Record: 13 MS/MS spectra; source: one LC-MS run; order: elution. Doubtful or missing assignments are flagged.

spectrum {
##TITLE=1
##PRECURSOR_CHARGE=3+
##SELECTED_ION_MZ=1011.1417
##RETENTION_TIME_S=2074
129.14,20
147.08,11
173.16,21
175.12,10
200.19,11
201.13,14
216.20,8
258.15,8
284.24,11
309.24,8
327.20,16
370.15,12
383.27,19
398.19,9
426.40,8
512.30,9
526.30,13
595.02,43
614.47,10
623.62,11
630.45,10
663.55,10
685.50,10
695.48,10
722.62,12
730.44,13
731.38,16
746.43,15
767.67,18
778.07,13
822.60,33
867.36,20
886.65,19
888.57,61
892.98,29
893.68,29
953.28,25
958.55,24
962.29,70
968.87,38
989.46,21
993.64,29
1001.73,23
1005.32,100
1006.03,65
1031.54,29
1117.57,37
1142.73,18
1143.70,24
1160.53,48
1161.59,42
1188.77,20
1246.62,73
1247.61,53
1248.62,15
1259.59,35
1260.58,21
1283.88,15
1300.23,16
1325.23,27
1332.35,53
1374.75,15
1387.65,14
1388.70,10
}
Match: TVGTDRETEQEPTQAQVEDADAFEHVK selected as M+1
Confidence: 90%
Close rivals: -
Marked peaks:
ion	m/z
y1-H2O	129.14
y1	147.08
a2	173.16
b2	201.13
b3	258.15
y3	383.27
y4	512.30
b6 or y11 2+	630.45
y6	730.44
a7	731.38
b14-H2O 2+	778.07
b15 2+	822.60
b16 2+	886.65
y16 2+	892.98
b26 3+	962.29
b9	989.46
y9	1031.54
b10	1117.57
y10	1160.53
y10 isotope	1161.59
b11	1246.62
b11 isotope	1247.61
y11	1259.59
y11 isotope	1260.58
y12	1387.65
y12 isotope	1388.70

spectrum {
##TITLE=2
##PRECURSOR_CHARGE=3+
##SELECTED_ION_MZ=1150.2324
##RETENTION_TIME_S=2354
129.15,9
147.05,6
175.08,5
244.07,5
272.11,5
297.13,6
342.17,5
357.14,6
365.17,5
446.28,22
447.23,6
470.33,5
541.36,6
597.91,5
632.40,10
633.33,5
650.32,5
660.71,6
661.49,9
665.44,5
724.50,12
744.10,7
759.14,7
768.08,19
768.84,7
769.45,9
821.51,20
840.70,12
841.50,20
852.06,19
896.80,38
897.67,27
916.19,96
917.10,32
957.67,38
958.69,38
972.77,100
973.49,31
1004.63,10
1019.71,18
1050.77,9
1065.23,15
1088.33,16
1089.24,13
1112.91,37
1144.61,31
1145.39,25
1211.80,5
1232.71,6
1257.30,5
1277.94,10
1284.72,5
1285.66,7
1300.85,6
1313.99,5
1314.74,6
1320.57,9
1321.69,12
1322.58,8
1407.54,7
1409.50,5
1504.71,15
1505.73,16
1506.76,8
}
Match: no confident match

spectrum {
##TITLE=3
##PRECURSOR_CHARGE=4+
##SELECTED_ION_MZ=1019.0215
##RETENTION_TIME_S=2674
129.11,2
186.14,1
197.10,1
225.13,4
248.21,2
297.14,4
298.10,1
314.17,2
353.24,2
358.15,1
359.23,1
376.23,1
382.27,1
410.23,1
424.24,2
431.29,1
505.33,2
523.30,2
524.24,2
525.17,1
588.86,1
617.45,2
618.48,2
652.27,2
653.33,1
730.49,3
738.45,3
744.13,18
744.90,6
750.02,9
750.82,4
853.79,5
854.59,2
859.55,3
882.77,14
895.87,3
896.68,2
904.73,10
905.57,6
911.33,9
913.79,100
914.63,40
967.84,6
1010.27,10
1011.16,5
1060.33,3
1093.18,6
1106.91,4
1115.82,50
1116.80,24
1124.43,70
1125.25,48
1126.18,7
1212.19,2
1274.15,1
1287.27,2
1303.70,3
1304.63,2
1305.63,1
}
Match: unidentified

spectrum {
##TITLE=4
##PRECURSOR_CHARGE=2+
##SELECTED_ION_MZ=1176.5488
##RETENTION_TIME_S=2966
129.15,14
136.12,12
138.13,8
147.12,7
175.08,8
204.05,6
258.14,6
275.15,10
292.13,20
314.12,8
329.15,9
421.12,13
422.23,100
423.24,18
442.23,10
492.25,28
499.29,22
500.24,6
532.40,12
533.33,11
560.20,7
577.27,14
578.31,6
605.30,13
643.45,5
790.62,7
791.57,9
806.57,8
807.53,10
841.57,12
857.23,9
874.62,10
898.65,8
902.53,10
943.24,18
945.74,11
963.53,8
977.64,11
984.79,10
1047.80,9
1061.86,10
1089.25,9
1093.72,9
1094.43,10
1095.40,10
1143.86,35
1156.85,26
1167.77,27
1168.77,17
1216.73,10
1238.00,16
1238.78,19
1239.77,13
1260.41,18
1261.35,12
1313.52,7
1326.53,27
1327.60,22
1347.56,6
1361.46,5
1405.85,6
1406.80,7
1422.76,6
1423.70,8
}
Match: unassigned

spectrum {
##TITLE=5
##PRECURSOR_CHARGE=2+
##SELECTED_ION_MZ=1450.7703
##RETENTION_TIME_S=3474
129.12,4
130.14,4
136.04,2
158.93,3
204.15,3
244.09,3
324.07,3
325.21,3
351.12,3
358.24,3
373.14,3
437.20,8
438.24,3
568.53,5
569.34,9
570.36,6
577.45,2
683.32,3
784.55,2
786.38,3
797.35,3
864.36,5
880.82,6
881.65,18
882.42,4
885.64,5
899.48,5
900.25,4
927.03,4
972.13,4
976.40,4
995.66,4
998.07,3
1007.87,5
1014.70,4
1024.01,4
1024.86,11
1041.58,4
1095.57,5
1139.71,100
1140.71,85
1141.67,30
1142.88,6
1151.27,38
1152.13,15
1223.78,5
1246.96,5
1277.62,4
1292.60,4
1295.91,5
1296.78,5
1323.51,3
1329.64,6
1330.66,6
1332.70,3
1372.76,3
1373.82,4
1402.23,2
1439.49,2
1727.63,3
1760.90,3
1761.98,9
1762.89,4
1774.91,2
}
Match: no reliable match

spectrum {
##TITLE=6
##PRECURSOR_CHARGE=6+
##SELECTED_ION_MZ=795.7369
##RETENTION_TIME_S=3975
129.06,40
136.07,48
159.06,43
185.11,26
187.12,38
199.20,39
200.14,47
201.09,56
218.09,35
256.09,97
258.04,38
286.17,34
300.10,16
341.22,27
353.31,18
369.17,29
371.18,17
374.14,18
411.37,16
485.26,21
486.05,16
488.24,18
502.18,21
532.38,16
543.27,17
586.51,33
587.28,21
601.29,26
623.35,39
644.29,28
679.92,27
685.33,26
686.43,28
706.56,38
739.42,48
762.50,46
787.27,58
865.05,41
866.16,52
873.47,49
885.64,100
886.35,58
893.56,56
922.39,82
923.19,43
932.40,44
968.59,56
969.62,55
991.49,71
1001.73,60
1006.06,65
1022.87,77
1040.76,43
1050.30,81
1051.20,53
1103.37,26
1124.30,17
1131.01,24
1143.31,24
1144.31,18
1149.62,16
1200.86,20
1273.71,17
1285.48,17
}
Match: not identified

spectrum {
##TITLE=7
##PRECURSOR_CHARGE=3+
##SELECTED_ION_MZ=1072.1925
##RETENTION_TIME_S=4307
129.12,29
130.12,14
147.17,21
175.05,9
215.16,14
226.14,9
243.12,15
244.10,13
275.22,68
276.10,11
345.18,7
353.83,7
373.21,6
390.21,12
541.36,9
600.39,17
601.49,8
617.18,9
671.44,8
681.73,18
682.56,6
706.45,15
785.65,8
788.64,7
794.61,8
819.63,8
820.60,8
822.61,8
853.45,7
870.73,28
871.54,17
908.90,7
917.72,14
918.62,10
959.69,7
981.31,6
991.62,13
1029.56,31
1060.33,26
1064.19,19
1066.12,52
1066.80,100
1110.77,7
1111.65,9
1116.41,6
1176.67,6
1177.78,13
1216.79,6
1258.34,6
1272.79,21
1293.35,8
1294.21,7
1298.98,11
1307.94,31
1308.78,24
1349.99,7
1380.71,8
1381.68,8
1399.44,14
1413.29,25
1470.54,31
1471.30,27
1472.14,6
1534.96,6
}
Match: unidentified

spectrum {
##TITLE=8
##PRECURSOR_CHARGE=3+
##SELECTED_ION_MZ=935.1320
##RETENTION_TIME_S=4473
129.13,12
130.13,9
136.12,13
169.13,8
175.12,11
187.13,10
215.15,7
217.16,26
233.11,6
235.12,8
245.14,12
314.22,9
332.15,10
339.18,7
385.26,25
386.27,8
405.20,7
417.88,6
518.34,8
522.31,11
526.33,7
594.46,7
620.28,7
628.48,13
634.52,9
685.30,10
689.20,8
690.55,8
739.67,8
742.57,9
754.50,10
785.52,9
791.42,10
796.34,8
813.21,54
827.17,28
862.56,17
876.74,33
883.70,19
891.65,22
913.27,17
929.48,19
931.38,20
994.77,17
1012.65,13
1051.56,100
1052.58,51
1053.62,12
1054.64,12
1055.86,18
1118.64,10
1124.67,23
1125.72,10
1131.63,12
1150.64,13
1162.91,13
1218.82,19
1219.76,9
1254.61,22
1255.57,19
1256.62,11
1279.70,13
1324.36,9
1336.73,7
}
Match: no reliable match

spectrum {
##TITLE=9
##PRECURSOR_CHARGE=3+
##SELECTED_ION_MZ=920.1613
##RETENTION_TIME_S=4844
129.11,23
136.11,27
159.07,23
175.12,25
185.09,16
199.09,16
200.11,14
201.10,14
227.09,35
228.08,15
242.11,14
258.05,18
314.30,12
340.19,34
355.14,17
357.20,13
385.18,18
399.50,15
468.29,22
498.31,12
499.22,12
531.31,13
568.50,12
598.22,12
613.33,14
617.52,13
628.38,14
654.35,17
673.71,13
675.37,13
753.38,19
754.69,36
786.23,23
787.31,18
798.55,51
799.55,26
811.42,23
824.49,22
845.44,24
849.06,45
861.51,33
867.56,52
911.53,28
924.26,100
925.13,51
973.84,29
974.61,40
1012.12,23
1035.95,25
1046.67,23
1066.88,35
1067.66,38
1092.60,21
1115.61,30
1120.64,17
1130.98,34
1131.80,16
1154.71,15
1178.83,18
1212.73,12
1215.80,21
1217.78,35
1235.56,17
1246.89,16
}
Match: no peptide assigned

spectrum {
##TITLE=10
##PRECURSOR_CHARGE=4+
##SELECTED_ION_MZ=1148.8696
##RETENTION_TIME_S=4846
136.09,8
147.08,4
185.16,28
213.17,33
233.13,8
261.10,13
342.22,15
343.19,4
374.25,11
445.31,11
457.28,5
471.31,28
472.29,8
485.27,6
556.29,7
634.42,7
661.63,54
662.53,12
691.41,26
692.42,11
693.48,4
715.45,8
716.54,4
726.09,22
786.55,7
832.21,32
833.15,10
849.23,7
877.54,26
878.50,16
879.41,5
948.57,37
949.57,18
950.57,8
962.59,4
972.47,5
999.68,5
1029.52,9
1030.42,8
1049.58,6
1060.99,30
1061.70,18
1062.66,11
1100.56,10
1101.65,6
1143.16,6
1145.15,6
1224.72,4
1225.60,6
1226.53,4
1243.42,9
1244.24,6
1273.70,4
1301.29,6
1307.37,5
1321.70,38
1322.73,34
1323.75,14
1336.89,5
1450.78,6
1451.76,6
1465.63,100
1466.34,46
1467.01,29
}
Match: none found

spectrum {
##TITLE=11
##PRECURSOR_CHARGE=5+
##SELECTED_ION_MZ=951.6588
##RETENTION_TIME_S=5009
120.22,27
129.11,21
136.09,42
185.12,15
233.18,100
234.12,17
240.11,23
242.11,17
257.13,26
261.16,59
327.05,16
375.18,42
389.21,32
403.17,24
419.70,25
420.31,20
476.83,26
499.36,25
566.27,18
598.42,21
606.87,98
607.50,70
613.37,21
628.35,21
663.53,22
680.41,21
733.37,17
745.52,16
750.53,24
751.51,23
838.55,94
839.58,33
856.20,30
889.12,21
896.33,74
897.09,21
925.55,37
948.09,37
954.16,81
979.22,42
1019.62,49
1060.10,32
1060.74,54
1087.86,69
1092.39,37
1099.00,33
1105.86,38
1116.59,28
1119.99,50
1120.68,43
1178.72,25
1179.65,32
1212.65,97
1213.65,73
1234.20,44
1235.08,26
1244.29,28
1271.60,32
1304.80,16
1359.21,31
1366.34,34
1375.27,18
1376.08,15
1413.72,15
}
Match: unassigned

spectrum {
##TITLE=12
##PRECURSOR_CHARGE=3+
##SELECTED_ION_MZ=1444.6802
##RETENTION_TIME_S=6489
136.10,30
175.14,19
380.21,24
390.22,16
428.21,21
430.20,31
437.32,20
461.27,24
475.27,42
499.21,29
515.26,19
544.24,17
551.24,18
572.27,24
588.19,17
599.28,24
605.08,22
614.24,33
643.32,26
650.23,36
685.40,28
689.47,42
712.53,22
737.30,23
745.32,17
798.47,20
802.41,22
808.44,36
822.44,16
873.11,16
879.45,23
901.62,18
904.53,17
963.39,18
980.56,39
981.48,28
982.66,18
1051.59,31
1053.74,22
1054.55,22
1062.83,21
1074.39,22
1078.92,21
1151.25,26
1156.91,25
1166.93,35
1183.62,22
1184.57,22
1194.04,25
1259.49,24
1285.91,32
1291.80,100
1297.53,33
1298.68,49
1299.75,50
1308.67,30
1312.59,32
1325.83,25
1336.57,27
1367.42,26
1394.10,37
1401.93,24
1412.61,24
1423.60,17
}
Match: unknown

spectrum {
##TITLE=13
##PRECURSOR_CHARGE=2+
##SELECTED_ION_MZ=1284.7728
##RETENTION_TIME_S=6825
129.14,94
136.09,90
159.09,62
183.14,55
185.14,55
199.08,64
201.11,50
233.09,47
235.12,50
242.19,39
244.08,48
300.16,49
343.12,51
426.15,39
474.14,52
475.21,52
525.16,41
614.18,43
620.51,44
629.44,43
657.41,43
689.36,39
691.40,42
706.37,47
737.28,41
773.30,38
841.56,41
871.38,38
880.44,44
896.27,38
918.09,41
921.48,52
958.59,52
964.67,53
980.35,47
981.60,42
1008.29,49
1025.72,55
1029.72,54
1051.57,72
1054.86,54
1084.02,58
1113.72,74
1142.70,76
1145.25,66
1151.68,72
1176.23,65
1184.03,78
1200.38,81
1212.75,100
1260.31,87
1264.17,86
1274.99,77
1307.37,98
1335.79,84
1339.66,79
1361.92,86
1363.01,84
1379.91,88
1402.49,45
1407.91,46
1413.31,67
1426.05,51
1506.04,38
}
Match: not identified

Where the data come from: Sample from Mus musculus. Recorded for this sample: strain: TX1072 female embryonic stem cell line or derived clone; material: embryonic stem cell nuclear extract; extract: anti-FLAG immunoprecipitation, on-bead digest. Proteins were digested with trypsin. Acquisition details: instrument Orbitrap Fusion, fragmentation HCD. Fragment tolerance: 0.5 m/z.